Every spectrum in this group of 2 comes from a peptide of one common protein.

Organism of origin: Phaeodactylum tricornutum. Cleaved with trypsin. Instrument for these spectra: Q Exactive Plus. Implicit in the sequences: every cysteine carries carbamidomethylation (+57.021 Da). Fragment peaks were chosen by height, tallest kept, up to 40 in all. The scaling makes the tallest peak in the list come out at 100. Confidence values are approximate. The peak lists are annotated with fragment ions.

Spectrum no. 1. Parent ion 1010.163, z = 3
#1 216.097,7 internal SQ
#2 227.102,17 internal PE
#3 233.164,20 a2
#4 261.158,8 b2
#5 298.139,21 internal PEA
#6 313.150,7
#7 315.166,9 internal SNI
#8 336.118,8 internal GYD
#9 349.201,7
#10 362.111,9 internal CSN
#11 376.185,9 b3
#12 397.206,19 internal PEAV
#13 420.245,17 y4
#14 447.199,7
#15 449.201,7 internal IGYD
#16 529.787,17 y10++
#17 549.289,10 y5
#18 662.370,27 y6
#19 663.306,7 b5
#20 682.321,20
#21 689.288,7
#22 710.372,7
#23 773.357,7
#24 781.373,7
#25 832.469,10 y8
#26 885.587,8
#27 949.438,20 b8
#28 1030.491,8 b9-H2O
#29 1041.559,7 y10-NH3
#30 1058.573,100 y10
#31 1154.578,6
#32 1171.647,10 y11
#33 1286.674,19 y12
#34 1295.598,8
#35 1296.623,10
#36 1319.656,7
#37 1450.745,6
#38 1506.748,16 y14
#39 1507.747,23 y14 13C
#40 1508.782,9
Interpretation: FLDWTSQAVCSNIGYDLPEAVIEATTK
Assignment confidence: 99%
Could also be: none

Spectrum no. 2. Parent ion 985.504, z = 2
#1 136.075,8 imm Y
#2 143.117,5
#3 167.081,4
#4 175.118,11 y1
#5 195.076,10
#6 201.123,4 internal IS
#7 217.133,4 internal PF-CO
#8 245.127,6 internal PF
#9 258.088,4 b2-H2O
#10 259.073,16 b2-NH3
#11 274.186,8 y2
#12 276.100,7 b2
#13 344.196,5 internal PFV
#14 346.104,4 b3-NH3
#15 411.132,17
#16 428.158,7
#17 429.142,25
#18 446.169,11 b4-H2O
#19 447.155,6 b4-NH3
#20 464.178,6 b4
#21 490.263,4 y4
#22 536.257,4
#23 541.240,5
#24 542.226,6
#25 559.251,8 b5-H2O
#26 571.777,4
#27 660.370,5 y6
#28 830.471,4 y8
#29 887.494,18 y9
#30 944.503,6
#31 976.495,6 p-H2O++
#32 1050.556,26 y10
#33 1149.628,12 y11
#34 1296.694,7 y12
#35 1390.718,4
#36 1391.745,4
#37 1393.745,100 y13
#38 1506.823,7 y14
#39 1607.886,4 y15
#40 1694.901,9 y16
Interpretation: QM[Oxidation]STLPFVYGGLGISEVR
Assignment confidence: 99%
Could also be: none

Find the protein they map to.
Uncharacterized protein (PTTT1_LOCUS2848, A0A8J9SDP8).

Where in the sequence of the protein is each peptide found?
FLDWTSQAVCSNIGYDLPEAVIEATTK (32-58), QMSTLPFVYGGLGISEVR (59-76).

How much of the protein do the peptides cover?
They cover 45 of 430 residues (10%).